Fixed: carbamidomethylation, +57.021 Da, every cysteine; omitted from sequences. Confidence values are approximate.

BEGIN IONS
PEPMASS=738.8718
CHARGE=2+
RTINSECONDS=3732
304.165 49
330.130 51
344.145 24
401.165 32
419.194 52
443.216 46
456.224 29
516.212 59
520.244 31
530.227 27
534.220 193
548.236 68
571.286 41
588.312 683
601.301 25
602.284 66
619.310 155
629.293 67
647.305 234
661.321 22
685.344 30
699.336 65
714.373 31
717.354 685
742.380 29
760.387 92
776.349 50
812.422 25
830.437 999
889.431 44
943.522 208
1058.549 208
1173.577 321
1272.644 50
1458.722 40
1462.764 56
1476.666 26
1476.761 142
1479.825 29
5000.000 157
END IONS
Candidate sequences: {"GFVDDIIEPNTTR": "confident"}
Modified residues: none
Formula: C64H101N17O23
Calculated monoisotopic mass: 1475.7256 Da
Precursor mass error: +2.3 ppm
Intensity explained: 84%
Residues the ladder does not order: G1-F2, P9-R13
Identified fragments: y5+ = 588.312; y6+ = 717.354; y7+ = 830.437; y8+ = 943.522; y9+ = 1058.549; y10+ = 1173.577; y11+ = 1272.644; b3+ = 304.165; b4+ = 419.194; b5+ = 534.220; b6+ = 647.305; b7+ = 760.387; b8+ = 889.431; y5-NH3+ = 571.286; y6-H2O+ = 699.336; y7-H2O+ = 812.422; b5-H2O+ = 516.212; b6-H2O+ = 629.293; b7-H2O+ = 742.380; a6+ = 619.310; internal-VDD = 330.130; internal-DDI = 344.145; internal-VDDI = 443.216

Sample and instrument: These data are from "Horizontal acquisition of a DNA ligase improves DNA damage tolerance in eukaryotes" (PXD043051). The sample analysed here came from Adineta vaga. Experimental condition: material: whole animal soluble protein extract. The enzyme used for digestion was trypsin. The instrument in this experiment was timsTOF Pro.